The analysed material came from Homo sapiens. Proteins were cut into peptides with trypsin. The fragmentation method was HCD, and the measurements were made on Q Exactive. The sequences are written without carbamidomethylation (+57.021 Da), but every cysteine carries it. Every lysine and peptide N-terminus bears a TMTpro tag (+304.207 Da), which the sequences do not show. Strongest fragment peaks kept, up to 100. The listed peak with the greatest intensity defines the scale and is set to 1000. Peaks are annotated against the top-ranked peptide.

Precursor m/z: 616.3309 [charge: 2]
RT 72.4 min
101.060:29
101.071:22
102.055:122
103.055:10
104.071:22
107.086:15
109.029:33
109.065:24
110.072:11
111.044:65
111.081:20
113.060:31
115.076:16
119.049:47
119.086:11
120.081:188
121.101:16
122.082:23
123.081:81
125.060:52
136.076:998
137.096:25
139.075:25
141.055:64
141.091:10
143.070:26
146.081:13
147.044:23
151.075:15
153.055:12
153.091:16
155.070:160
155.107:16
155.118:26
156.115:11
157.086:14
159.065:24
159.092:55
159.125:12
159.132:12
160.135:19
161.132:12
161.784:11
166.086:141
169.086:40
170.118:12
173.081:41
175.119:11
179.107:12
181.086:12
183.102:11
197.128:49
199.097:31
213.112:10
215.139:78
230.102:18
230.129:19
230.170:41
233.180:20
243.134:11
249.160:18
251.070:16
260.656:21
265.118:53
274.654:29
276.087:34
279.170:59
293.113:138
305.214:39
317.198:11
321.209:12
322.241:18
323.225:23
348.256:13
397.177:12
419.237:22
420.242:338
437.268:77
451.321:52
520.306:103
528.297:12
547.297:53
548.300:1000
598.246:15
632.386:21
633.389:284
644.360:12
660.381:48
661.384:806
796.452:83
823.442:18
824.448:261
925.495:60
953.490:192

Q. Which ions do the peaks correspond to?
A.
166.086,y1
279.170,y2
420.242,b1
548.300,b2
661.384,b3
824.448,b4
953.490,b5
644.360,b3-NH3
520.306,a2
633.389,a3
796.452,a4
925.495,a5
215.139,int EI-CO
243.134,int EI
265.118,int YE-CO
293.113,int YE
101.071,Imm-Q
102.055,Imm-E
120.081,Imm-F
136.076,Imm-Y
305.214,cleaved tag

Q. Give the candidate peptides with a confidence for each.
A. DQIYEIF [0.95]